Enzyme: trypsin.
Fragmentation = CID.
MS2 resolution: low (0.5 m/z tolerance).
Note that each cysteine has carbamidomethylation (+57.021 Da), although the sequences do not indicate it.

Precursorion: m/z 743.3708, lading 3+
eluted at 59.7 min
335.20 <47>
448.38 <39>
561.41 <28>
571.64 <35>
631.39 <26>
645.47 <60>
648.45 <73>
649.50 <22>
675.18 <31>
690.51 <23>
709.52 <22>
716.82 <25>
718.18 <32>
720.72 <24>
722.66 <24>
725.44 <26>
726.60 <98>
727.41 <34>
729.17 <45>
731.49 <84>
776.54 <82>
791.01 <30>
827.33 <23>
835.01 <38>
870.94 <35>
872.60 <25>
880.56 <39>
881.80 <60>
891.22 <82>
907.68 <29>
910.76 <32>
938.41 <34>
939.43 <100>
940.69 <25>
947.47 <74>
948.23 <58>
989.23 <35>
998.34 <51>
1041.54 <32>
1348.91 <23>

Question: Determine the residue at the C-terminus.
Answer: Lysine, K.

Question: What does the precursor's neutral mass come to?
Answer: 2227.091 Da; that is (m/z − 1.00728) times 3.

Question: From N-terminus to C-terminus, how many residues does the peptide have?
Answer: Length: 18 residues.

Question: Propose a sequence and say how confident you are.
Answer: TTRMNYLFDFYQSLLTSK (confidence 99%)

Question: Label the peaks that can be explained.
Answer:
335.20,y3
448.38,y4
561.41,y5
571.64,b9(2+)
631.39,y6-NH3
645.47,b10(2+)
648.45,y6
649.50,y6 M+1
675.18,y11(2+)
722.66,y12-H2O(2+)
731.49,y12(2+)
776.54,y7
791.01,b12(2+)
880.56,b7
891.22,b14(2+)
939.43,y8
947.47,b15(2+)
989.23,b16-H2O(2+)
998.34,b16(2+)
1041.54,b17(2+)
1348.91,y11

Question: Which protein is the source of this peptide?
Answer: UPF0122 protein YlxM (ylxM, P37104), residues 6 to 23.

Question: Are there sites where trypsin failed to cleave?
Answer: Cleavage did not occur after R3; the total is 1.

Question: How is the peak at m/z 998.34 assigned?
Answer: The ion b16(2+) gives the peak at m/z 998.34; it corresponds to the first 16 residues (TTRMNYLFDFYQSLLT), charge 2+.